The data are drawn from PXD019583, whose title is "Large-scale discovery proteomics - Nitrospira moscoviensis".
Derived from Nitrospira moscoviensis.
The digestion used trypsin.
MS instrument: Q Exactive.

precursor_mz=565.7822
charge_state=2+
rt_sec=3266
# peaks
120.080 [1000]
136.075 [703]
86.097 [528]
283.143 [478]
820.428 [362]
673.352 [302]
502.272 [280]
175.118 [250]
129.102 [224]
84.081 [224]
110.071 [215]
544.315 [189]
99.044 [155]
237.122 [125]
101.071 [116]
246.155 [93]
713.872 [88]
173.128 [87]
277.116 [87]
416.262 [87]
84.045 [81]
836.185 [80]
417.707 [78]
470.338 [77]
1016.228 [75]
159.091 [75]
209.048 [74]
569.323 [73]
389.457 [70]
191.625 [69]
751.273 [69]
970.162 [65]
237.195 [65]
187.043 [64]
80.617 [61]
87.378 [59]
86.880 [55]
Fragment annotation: 84.045 imm. E-H2O, 101.071 imm. Q, 120.080 imm. F, 136.075 imm. Y, 175.118 y1, 246.155 y2, 277.116 int. FE, 283.143 a2, 416.262 y4, 544.315 y5, 673.352 y6, 820.428 y7
Plausible peptides: {"FYFEQAVAR": 0.99}
Mods: none; Share of listed intensity explained: 55%; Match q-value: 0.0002; Protein's organism: Nitrospira moscoviensis